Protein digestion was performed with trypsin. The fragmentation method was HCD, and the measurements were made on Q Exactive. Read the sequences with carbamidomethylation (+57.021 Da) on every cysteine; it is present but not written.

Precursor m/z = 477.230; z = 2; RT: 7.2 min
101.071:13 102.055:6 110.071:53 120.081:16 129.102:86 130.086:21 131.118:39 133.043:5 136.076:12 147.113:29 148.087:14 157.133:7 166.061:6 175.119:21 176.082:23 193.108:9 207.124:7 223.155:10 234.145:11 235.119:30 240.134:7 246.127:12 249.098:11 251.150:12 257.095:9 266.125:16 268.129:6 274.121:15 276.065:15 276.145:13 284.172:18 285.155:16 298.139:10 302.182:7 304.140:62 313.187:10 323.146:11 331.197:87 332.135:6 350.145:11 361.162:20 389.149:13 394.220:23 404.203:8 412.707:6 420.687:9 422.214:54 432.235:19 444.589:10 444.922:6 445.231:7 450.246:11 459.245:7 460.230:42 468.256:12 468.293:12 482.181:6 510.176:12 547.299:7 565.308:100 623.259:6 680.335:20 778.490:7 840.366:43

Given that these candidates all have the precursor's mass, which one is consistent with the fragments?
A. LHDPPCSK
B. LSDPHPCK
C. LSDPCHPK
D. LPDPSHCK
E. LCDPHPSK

Option E, LCDPHPSK. Matched b and y fragment ions: 5 for A, 4 for B, 3 for C, 4 for D and 11 for E.

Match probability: 99%
Fragment matches:
- y1, 147.113
- y2, 234.145
- y3, 331.197
- y4, 468.256
- y5, 565.308
- y6, 680.335
- y7, 840.366
- y7^2, 420.687
- b2, 274.121
- b3, 389.149
- b5, 623.259
- y1-18, 129.102
- y1-17, 130.086
- y3-18, 313.187
- y4-18, 450.246
- y5-18, 547.299
- a2, 246.127
- int DPH, 350.145
- int CDPH, 510.176
- imm(H), 110.071
- imm(C(cam)), 133.043